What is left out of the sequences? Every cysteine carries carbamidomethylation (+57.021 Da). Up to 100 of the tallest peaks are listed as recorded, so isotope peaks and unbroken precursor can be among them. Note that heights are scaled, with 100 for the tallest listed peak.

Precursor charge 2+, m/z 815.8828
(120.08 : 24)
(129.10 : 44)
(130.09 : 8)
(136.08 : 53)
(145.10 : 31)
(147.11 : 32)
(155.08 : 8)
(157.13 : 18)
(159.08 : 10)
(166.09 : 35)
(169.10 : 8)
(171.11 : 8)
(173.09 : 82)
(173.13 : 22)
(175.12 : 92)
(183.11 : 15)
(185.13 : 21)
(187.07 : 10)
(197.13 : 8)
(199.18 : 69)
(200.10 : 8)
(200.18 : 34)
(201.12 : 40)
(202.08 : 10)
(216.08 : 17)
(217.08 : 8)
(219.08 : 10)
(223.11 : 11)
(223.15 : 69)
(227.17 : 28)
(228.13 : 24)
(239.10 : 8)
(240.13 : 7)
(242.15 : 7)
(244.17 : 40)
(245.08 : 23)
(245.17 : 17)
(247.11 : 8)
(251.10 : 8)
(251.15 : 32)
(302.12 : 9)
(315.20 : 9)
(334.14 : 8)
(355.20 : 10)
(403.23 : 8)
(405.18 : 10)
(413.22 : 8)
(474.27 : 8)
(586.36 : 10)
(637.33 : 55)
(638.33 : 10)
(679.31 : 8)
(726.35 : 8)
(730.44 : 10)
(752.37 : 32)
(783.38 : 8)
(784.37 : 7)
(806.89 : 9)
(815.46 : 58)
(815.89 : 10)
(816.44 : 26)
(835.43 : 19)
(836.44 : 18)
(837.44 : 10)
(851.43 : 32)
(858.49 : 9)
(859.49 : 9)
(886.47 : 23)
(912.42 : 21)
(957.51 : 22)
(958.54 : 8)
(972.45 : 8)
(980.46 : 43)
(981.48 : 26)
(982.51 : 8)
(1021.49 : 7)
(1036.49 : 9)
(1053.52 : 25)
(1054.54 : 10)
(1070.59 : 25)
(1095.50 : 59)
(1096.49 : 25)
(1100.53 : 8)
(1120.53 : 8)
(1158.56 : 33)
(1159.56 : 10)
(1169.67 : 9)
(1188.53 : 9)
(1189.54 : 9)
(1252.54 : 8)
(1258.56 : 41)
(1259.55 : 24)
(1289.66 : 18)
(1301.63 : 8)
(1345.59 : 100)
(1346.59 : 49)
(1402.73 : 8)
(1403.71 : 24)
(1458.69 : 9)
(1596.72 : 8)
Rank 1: TAISYDEVDYAIDR
Confidence in the match: almost certain, 99%
Competing matches: none
Calculated mass: 1629.7522 Da; Precursor error: -0.7 ppm; Explained intensity: 34%; Backbone bonds with an ion: 10 of 13; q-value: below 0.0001; Source protein: AAA+ ATPase domain-containing protein (PANT1444_LOCUS8051, A0A7S0HLB4); Taxon: Phaeocystis antarctica
Fragment assignments: y1 = 175.12, y3 = 403.23, y4 = 474.27, y5 = 637.33, y7 = 851.43, y8 = 980.46, y9 = 1095.50, y10 = 1258.56, y11 = 1345.59, y12 = 1458.69, b2 = 173.09, b2-H2O = 155.08, b4-H2O = 355.20, a2 = 145.10, precursor^2+ = 815.89, immonium Y = 136.08, y5 isotope = 638.33, y10 isotope = 1259.55, y11 isotope = 1346.59

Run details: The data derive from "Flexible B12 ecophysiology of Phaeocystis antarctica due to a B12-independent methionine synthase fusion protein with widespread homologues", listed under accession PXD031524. The sample was prepared from Phaeocystis antarctica. Protein digestion was performed with trypsin. Data were collected on Q Exactive.